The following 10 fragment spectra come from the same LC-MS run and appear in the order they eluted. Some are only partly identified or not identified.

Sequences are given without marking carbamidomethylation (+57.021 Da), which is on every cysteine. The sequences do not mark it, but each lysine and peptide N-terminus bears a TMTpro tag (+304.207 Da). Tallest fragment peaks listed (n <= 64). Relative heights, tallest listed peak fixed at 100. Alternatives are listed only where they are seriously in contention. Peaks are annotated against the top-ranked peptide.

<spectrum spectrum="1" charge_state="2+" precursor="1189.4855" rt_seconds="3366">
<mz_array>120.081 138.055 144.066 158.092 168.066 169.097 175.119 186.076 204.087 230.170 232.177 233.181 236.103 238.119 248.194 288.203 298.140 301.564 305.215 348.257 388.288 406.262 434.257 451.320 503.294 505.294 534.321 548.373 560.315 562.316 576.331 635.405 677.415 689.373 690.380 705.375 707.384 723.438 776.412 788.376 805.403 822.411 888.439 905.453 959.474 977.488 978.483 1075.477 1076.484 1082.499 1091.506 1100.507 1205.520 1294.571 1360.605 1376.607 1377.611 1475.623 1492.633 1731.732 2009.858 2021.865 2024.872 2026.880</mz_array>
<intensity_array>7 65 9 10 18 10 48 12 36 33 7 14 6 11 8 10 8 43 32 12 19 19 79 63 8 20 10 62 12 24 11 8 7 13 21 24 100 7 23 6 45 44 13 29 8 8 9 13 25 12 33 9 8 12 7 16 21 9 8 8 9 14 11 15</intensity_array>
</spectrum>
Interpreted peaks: y1 +R at 175.119, y2 +L at 288.203, y4 +SQ at 503.294, y5 +G at 560.315, y6 +F at 707.384, y7 +D at 822.411, b1 +E at 434.257, b2 +Q at 562.316, b3 +Q at 690.380, b4 +D at 805.403, b6 +TA at 977.488, y1-NH3 at 158.092, y6-H2O at 689.373, b4-NH3 at 788.376, b5-H2O at 888.439, b6-H2O at 959.474, a1 at 406.262, a2 at 534.321, imm. F at 120.081, intact tag at 305.215, b6 isotope at 978.483
Best candidate: EQQDTAES(ph)S(ph)DDFGSQLR selected as M+1
P(correct): 0.90
Not ruled out: EQQDT(ph)AES(ph)SDDFGSQLR selected as M+1, probability 0.05
These differ only in where the modification sits.

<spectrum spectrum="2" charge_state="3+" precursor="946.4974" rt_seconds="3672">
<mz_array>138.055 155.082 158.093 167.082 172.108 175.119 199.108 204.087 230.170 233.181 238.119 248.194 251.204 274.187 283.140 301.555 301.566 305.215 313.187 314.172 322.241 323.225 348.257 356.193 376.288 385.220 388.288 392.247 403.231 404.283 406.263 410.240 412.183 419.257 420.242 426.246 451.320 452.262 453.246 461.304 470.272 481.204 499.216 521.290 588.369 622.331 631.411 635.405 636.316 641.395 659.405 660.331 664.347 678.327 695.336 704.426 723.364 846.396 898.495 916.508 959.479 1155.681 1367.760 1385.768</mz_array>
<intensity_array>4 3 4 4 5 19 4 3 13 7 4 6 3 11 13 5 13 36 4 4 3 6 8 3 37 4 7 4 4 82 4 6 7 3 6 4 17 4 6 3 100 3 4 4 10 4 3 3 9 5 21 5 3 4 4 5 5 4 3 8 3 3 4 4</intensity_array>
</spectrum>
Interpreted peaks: y1 +R at 175.119, y4 +PPT at 470.272, b1 +V at 404.283, b3 +PS at 588.369, b4 +A at 659.405, y1-NH3 at 158.093, y3-NH3 at 356.193, y4-H2O at 452.262, y4-NH3 at 453.246, y10-H3PO4 at 1385.768, b4-H2O at 641.395, a1 at 376.288, a4 at 631.411, internal PG at 155.082, internal PT at 199.108, internal PGQ at 283.140, internal PGQE at 412.183, internal PGQES at 499.216, intact tag at 305.215
Best candidate: VPSAPGQESPVPDTKST(ph)PPTR selected as M+1
P(correct): 0.45
Not ruled out: VPSAPGQES(ph)PVPDTKSTPPTR selected as M+1, probability 0.15; VPSAPGQESPVPDT(ph)KSTPPTR selected as M+1, probability 0.15; VPSAPGQESPVPDTKS(ph)TPPTR selected as M+1, probability 0.10
These differ only in where the modification sits.

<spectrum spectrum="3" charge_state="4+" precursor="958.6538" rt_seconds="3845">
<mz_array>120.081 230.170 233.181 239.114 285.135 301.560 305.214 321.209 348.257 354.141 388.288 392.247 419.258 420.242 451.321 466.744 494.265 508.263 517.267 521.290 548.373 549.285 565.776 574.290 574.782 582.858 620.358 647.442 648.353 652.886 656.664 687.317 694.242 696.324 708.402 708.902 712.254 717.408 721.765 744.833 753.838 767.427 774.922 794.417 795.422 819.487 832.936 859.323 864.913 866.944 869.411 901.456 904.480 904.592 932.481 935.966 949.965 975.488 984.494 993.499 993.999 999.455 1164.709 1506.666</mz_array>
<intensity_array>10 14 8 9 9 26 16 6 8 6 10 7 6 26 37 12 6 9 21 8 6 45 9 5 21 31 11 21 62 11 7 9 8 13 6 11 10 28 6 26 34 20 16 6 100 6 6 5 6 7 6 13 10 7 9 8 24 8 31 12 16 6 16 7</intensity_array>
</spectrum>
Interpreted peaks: y1 +K at 451.321, y3 +PV at 647.442, y5 +TR at 904.592, y7 +PY at 1164.709, y7++ at 582.858, b1 +D at 420.242, b2 +E at 549.285, b3 +V at 648.353, b4 +F at 795.422, b5 +H at 932.481, b5++ at 466.744, b6++ +T at 517.267, b7++ +D at 574.782, b9++ +QD at 696.324, b10 +D at 1506.666, b10++ at 753.838, b6-H2O++ at 508.263, b7-H2O++ at 565.776, b9-H2O++ at 687.317, b10-H2O++ at 744.833, a1 at 392.247, a2 at 521.290, a3 at 620.358, a4 at 767.427, a5 at 904.480, internal HT at 239.114, internal FH at 285.135, internal HTD at 354.141, imm. F at 120.081, intact tag at 305.214
Best candidate: DEVFHTDQDDPS(ph)S(ph)S(ph)DDEGM(ox)PYTRPVK
P(correct): 0.85

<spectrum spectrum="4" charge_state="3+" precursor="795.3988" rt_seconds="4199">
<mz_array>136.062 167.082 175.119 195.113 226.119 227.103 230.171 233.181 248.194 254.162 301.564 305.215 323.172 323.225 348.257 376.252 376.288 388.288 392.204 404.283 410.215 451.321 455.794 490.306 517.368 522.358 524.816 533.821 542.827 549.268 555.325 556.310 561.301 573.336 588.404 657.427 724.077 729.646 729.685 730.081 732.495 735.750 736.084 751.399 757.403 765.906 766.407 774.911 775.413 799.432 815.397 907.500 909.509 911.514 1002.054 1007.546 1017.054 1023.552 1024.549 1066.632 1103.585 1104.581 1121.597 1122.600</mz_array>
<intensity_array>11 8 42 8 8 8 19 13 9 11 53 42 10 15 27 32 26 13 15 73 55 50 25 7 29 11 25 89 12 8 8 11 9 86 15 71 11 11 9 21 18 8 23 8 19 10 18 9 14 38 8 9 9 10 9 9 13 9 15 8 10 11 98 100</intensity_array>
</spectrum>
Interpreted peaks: y1 +R at 175.119, y5 at 573.336, y7 +PE at 799.432, y9 +PQ at 1024.549, y10 +P at 1121.597, y10++ at 561.301, b1 +V at 404.283, b2 +L at 517.368, b3 +A at 588.404, y5-H2O at 555.325, y5-NH3 at 556.310, y10-H2O at 1103.585, y14-H3PO4++ at 765.906, b4-H3PO4 at 657.427, b6-H3PO4++ at 455.794, a1 at 376.288, internal PPQ at 323.172, internal PPQPE at 549.268, intact tag at 305.215, y14-H3PO4++ isotope at 766.407, y10-H2O isotope at 1104.581, y10 isotope at 1122.600
Best candidate: VLAS(ph)PRSS(ph)PPQPEPSTLR selected as M+1
P(correct): 0.85
Not ruled out: VLAS(ph)PRS(ph)SPPQPEPSTLR selected as M+1, probability 0.10
These differ only in where the modification sits.

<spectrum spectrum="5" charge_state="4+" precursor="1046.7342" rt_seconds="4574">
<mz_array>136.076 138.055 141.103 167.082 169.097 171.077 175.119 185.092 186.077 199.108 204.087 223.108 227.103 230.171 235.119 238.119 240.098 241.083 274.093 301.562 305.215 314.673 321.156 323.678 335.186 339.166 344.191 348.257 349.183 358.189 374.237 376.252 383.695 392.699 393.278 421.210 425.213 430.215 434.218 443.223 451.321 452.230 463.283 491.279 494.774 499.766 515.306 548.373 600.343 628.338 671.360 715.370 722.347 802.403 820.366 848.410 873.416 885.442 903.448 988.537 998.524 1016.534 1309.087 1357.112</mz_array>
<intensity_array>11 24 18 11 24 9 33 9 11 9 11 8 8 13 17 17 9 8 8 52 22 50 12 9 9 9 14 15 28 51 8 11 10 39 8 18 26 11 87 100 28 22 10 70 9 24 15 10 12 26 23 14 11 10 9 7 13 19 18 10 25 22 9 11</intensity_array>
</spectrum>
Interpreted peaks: y1 +R at 175.119, y4 +PSR at 515.306, b2 +GE at 491.279, b3 +H at 628.338, b3++ at 314.673, b4 +S at 715.370, b4++ at 358.189, b5 +S at 802.403, b6 +T at 903.448, b6++ at 452.230, b7 +L at 1016.534, y6-H3PO4 at 671.360, y8-H3PO4 at 873.416, b4-H2O++ at 349.183, b5-H2O++ at 392.699, b6-H2O at 885.442, b6-H2O++ at 443.223, b7-H2O at 998.524, b7-H2O++ at 499.766, a2 at 463.283, a3 at 600.343, a7 at 988.537, internal PA-CO at 141.103, internal PS-H2O at 167.082, internal PA at 169.097, internal PS at 185.092, internal TP at 199.108, imm. Y at 136.076, intact tag at 305.215
Best candidate: GEHSSTLPASTPSYTSGTSPTSLSSLEEDSDSS(ph)PSRR selected as M+2
P(correct): 0.60
Not ruled out: GEHSSTLPASTPSYTSGTSPTSLSSLEEDSDS(ph)SPSRR selected as M+2, probability 0.20
These differ only in where the modification sits.

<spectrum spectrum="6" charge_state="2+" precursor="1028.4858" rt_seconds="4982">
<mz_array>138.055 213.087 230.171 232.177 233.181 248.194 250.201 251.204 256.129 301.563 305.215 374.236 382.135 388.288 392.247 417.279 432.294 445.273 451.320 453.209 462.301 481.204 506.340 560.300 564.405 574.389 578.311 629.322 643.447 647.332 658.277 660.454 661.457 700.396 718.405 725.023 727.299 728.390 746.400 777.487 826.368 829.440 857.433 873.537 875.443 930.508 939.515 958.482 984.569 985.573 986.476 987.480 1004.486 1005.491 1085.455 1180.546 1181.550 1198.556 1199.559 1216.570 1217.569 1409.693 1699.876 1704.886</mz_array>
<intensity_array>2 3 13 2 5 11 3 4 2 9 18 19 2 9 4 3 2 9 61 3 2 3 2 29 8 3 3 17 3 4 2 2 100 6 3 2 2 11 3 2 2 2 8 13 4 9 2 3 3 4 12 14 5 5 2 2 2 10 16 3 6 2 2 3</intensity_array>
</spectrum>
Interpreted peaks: y1 +K at 451.320, y2 +L at 564.405, y3 +P at 661.457, y5 +PD at 873.537, b3 +S(ph)AD at 658.277, y3-H2O at 643.447, y6-H2O at 984.569, b2-H3PO4 at 445.273, b3-H3PO4 at 560.300, b4-H3PO4 at 727.299, b5-H3PO4 at 826.368, internal PD at 213.087, intact tag at 305.215, y6-H2O isotope at 985.573
Best candidate: S(ph)ADS(ph)VEEPDPLK selected as M+1
P(correct): 0.99

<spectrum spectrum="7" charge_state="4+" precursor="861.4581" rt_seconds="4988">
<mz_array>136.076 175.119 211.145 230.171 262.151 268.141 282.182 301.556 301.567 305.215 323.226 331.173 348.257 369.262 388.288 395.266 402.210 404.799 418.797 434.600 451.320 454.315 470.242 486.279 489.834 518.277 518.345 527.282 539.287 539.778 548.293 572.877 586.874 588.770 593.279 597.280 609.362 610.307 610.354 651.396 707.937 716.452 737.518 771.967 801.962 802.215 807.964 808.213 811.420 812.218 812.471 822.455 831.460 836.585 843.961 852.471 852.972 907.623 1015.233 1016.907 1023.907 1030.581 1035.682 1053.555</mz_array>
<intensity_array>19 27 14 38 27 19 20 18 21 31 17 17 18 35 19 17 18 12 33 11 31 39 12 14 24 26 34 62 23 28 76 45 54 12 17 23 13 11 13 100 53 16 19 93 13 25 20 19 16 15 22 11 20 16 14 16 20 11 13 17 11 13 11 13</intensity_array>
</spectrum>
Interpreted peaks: y1 +R at 175.119, y2 +S at 262.151, b1 +K at 737.518, b1++ at 369.262, b2 +V at 836.585, b2++ at 418.797, b3 +A at 907.623, b3++ at 454.315, b4++ +A at 489.834, b5 +G at 1035.682, b5++ at 518.345, b6++ +H at 586.874, b7++ +E at 651.396, b7+++ at 434.600, b8++ +L at 707.937, b9++ +Q at 771.967, y3-H3PO4 at 331.173, y4-H3PO4 at 402.210, y10-H3PO4++ at 597.280, internal PL at 211.145, internal PLA at 282.182, internal PLAI at 395.266, internal PLAIVD at 609.362, intact tag at 305.215
Best candidate: KVAAGHELQPLAIVDQRPSS(ph)RAS(ph)SR selected as M+1
P(correct): 0.40
Not ruled out: KVAAGHELQPLAIVDQRPS(ph)SRAS(ph)SR selected as M+1, probability 0.40; KVAAGHELQPLAIVDQRPS(ph)SRASS(ph)R selected as M+1, probability 0.05; KVAAGHELQPLAIVDQRPSS(ph)RASS(ph)R selected as M+1, probability 0.05
These differ only in where the modification sits.

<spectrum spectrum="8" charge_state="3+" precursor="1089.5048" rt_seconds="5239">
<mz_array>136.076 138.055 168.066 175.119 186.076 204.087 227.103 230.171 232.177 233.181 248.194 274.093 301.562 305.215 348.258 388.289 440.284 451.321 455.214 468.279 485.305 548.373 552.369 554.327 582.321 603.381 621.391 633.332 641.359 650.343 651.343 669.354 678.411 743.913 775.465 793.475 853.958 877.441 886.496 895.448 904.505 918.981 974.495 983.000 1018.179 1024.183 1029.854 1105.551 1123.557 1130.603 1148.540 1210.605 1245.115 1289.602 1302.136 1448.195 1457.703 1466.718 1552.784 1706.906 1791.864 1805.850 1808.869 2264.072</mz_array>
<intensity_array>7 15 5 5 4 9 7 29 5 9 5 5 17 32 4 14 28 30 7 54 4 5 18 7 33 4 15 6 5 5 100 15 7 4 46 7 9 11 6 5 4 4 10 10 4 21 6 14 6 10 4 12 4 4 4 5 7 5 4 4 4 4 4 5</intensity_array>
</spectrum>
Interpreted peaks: y1 +K at 451.321, y2 +T at 552.369, b1 +Y at 468.279, b2 +N at 582.321, y3-H3PO4 at 621.391, y4-H3PO4 at 678.411, y5-H3PO4 at 775.465, y6-H3PO4 at 904.505, y8-H3PO4 at 1130.603, y11-H3PO4++ at 743.913, y13-H3PO4 at 1706.906, y13-H3PO4++ at 853.958, y15-H3PO4++ at 983.000, b3-H3PO4 at 651.343, b5-H3PO4 at 877.441, b7-H3PO4 at 1105.551, a1 at 440.284, a2 at 554.327, internal PE at 227.103, internal PELD at 455.214, imm. Y at 136.076, intact tag at 305.215
Best candidate: YNS(ph)PELDEEGYSIRPEEPGS(ph)TK selected as M+1
P(correct): 0.95

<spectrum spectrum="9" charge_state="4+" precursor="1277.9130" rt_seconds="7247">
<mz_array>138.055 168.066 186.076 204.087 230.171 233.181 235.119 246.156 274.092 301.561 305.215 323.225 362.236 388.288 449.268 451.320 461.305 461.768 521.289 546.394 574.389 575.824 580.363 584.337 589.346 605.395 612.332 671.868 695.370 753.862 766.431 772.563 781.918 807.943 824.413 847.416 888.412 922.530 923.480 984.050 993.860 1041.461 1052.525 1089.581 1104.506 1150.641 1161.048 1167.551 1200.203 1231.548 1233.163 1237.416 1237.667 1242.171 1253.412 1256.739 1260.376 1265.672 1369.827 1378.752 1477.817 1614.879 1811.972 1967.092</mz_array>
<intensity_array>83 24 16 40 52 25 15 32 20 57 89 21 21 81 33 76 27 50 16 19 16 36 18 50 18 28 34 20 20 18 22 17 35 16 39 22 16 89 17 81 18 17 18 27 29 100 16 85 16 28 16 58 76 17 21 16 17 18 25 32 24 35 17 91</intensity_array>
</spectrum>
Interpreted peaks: y1 +K at 451.320, y2 +E at 580.363, y4 +GE at 766.431, y5 +R at 922.530, y5++ at 461.768, y7 +ID at 1150.641, y7++ at 575.824, y8 +D at 1265.672, y9 +I at 1378.752, y10 +V at 1477.817, y11 +H at 1614.879, y11++ at 807.943, y15 at 1967.092, y15++ at 984.050, y16++ +K at 1200.203, y17++ +L at 1256.739, y19++ +LI at 1369.827, b1 +G at 362.236, b2 +S at 449.268, b3 +Y at 612.332, b5 +M(ox)E at 888.412, b8 +VED at 1231.548, b4-CH4SO at 695.370, b5-CH4SO at 824.413, b6-CH4SO at 923.480, b7-CH4SO at 1052.525, b8-CH4SO at 1167.551, a3 at 584.337, internal LK at 546.394, internal PGVVHV at 589.346, internal LILK at 772.563, intact tag at 305.215
Best candidate: GSYM(ox)EVEDNRS(ph)QVETEDLILKPGVVHVIDIDRGEEK selected as M+1
P(correct): 0.60
Not ruled out: GSYM(ox)EVEDNRSQVET(ph)EDLILKPGVVHVIDIDRGEEK selected as M+1, probability 0.35
These differ only in where the modification sits.

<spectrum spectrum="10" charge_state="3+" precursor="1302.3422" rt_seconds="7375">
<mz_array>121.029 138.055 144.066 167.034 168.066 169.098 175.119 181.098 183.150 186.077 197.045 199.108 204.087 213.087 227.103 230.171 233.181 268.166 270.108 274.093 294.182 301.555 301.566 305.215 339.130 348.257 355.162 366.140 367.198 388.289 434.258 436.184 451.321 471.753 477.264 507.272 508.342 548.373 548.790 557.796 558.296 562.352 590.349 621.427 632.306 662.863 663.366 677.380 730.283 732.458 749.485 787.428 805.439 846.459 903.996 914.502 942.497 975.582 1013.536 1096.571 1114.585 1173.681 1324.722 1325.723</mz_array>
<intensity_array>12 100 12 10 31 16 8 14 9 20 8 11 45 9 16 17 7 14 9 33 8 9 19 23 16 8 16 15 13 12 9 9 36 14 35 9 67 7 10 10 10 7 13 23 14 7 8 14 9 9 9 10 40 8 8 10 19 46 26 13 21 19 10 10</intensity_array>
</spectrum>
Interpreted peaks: y1 +K at 451.321, y2 +G at 508.342, y3 +I at 621.427, y4 +Q at 749.485, y6 +PE at 975.582, y8 +PT at 1173.681, b2 +GD at 477.264, b3 +L at 590.349, b4 +S at 677.380, b5 +Q at 805.439, b6 +H at 942.497, b6++ at 471.753, b7 +A at 1013.536, b7++ at 507.272, b8 +T at 1114.585, b8++ at 557.796, b10 +PL at 1324.722, b10++ at 662.863, y4-NH3 at 732.458, b5-H2O at 787.428, b8-H2O at 1096.571, b8-H2O++ at 548.790, a3 at 562.352, a6 at 914.502, internal PA at 169.098, internal TP-H2O at 181.098, internal TP at 199.108, internal PE at 227.103, internal PAV at 268.166, internal PGD at 270.108, internal PEQ at 355.162, internal PTPA at 367.198, intact tag at 305.215, b8++ isotope at 558.296, b10++ isotope at 663.366, b10 isotope at 1325.723
Best candidate: GDLSQHATPLPTPAVLPGDS(ph)PIT(ph)PTPEQIGK selected as M+2
P(correct): 0.30
Not ruled out: GDLSQHATPLPT(ph)PAVLPGDSPIT(ph)PTPEQIGK selected as M+2, probability 0.30; GDLSQHATPLPT(ph)PAVLPGDS(ph)PITPTPEQIGK selected as M+2, probability 0.25
These differ only in where the modification sits.

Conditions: Species: Mus musculus. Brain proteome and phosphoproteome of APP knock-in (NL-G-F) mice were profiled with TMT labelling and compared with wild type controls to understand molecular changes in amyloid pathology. Brains lysed, digested, labeled with 16 TMT tags and pooled; basic pH RP fractionation, 95% phosphopeptide enrichment and 5% whole proteome; nano-LC 2.5 h (proteome) or 4 h (phospho) gradient on Q Exactive HF. Recorded for this sample: material: brain. The digestion used trypsin. These are HCD spectra acquired on Q Exactive HF.